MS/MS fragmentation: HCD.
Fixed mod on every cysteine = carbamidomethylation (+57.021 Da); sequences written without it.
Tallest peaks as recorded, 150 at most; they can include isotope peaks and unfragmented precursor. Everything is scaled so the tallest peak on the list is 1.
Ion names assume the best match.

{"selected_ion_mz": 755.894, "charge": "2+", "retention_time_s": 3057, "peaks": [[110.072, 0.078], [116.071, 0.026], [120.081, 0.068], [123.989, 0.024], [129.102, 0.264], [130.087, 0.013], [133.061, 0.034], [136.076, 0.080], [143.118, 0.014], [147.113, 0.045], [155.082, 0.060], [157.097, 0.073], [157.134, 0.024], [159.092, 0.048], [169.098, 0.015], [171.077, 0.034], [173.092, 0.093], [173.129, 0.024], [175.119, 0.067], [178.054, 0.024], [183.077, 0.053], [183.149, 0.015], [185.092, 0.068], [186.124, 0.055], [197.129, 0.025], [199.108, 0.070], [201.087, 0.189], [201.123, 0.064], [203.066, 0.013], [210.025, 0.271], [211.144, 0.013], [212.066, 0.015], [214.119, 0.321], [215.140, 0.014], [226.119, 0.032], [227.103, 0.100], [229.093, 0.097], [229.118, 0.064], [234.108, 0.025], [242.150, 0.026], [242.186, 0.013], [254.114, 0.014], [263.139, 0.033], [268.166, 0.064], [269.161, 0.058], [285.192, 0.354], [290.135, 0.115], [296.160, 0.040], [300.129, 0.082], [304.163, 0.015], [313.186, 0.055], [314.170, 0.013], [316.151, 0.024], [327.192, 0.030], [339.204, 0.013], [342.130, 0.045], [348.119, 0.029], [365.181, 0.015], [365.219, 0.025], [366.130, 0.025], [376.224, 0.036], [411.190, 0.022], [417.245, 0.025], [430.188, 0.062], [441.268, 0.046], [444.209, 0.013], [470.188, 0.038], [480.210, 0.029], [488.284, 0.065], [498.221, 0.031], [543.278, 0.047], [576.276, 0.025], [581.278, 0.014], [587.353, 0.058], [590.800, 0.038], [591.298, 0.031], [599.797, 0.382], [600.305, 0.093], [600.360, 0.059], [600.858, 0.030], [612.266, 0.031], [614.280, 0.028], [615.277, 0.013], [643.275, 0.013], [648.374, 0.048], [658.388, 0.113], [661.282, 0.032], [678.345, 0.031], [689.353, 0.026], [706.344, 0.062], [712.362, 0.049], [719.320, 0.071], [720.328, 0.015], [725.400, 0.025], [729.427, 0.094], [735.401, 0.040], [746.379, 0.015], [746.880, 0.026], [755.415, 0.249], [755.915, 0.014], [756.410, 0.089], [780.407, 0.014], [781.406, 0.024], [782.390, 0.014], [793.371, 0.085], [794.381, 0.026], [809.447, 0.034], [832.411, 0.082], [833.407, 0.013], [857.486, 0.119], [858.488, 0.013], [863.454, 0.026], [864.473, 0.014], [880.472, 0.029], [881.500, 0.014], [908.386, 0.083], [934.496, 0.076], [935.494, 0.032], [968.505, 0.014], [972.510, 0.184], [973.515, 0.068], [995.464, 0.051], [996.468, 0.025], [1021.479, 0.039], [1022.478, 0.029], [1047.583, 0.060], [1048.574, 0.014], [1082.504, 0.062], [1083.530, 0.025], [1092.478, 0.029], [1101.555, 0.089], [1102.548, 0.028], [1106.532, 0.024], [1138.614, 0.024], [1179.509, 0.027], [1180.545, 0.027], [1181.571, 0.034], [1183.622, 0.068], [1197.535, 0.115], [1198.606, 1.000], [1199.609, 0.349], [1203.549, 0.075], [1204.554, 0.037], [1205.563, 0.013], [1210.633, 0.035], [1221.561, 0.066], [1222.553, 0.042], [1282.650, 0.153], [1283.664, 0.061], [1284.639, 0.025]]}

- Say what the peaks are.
  - 175.119: y1 +R
- 304.163: y2 +E
- 417.245: y3 +L
- 488.284: y4 +A
- 587.353: y5 +V
- 658.388: y6 +A
- 729.427: y7 +A
- 365.219: y7++
- 857.486: y8 +Q
- 972.510: y9 +D
- 1101.555: y10 +E
- 1198.606: y11 +P
- 157.097: b2 +VG
- 214.119: b3 +G
- 313.186: b4 +V
- 1181.571: y11-NH3
- 590.800: y11-H2O++
- 129.102: a2
- 186.124: a3
- 285.192: a4
- 242.150: internal AAV
- 296.160: internal ALE-H2O
- 314.170: internal ALE
- 342.130: internal PED
- 470.188: internal PEDQ
- 612.266: internal PEDQAA
- 591.298: y11-H2O++ M+1
- 858.488: y8 M+1
- 973.515: y9 M+1
- 1199.609: y11 M+1

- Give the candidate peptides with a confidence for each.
  VGGVPEDQAAVALER
Est. probability: 99%
Other possibilities: none found

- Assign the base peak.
  Peak at m/z 1198.606, assigned y11: the last 11 residues (PEDQAAVALER), charge 1+.

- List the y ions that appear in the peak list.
  y1, y2, y3, y4, y5, y6, y7, y8, y9, y10 and y11.

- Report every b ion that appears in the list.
  b2, b3 and b4.

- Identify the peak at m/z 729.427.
  m/z 729.427 = y7; the last 7 residues (AAVALER), charge 1+.